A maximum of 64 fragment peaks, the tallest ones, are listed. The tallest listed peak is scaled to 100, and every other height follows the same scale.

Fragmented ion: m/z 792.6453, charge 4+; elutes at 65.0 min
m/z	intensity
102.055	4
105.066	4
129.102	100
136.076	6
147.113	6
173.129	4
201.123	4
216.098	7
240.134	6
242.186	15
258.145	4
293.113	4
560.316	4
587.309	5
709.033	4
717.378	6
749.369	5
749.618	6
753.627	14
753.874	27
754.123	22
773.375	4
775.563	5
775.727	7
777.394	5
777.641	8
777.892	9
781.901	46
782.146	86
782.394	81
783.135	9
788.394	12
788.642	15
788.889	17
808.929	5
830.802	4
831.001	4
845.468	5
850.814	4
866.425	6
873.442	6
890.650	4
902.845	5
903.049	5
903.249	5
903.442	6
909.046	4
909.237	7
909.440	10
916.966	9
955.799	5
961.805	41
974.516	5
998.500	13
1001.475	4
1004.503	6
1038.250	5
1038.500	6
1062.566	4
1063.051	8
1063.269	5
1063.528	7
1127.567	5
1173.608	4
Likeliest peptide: [Carbamyl]-LKGTEDEVEKYSESVKEAQEKLEQAEK
Conf.: 45%
Close rivals: LKGTEDEVEK[Carbamyl]YSESVKEAQEKLEQAEK - 45%
From protein: Tropomyosin beta chain (TPM2, P07951)
Location: 50-76
Peak identities (first sequence):
102.055	4	immonium E
105.066	4	n/a
129.102	100	a1
136.076	6	immonium Y
147.113	6	y1
173.129	4	n/a
201.123	4	n/a
216.098	7	n/a
240.134	6	n/a
242.186	15	n/a
258.145	4	y2-H2O
293.113	4	n/a
560.316	4	n/a
587.309	5	y10^2
709.033	4	n/a
717.378	6	y6
749.369	5	n/a
749.618	6	n/a
753.627	14	y26^4
753.874	27	y26^4 M+1
754.123	22	y26^4 M+2
773.375	4	n/a
775.563	5	n/a
775.727	7	n/a
777.394	5	n/a
777.641	8	n/a
777.892	9	n/a
781.901	46	n/a
782.146	86	n/a
782.394	81	n/a
783.135	9	n/a
788.394	12	precursor-NH3^4
788.642	15	precursor-NH3^4 M+1
788.889	17	precursor-NH3^4 M+2
808.929	5	y14^2
830.802	4	n/a
831.001	4	n/a
845.468	5	y7
850.814	4	n/a
866.425	6	n/a
873.442	6	y15^2
890.650	4	n/a
902.845	5	n/a
903.049	5	n/a
903.249	5	n/a
903.442	6	n/a
909.046	4	n/a
909.237	7	n/a
909.440	10	n/a
916.966	9	y16^2
955.799	5	n/a
961.805	41	y25^3
974.516	5	y8
998.500	13	y17^2
1001.475	4	n/a
1004.503	6	y26^3
1038.250	5	n/a
1038.500	6	n/a
1062.566	4	n/a
1063.051	8	n/a
1063.269	5	n/a
1063.528	7	n/a
1127.567	5	n/a
1173.608	4	y10

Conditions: The sample was obtained from Homo sapiens. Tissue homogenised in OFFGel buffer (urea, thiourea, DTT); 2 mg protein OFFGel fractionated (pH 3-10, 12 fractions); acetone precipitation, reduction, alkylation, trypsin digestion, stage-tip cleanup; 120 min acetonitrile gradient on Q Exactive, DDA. Proteolysis was carried out with trypsin. Precursor fragmentation: HCD.